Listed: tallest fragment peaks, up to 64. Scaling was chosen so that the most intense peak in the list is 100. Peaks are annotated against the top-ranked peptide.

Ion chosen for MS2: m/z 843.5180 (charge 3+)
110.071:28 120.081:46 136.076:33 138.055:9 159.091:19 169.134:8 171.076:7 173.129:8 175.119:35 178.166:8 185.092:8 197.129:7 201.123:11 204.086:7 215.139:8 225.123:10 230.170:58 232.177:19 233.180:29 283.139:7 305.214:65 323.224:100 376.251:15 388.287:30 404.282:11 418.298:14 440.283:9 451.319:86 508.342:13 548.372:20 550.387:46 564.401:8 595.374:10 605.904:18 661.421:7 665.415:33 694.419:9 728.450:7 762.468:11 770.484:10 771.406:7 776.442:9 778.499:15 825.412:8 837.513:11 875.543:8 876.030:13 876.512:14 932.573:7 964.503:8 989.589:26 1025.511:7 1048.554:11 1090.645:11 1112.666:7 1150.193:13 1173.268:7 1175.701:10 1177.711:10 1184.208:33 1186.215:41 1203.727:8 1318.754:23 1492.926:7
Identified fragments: 451.319 -> y1 +K(+304.21), 550.387 -> y2 +V, 665.415 -> y3 +D, 778.499 -> y4 +L, 605.904 -> y5 2+ +K(+304.21), 770.484 -> y8 2+ +TLD, 876.512 -> b5, 989.589 -> b6 +L, 1090.645 -> b7 +T, 1203.727 -> b8 +L, 1318.754 -> b9 +D, 876.030 -> b10 2+ +K(+304.21), 932.573 -> b11 2+ +L, 225.123 -> b2-H2O, 215.139 -> a2, 837.513 -> precursor-H2O 3+, 661.421 -> internal-LDK(+304.21), 762.468 -> internal-TLDK(+304.21), 776.442 -> internal-DK(+304.21)LD, 305.214 -> tag ion
Assignment: (+42.01)-SLSNK(+304.21)LTLDK(+304.21)LDVK(+304.21)
Est. probability: 98%
Modifications: acetylation on the N-terminus, a TMTpro tag on K5, a TMTpro tag on K10 and a TMTpro tag on K14; Formula: C95[13C]21H201N21[15N]6O33; Mass error: -3.4 ppm; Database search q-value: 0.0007; Precursor neutral mass: 2527.532 Da; Order not shown by the fragments: S1-K5

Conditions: Organism: Homo sapiens. Digest: trypsin. The instrument was Orbitrap Exploris 480, and the fragmentation method was HCD.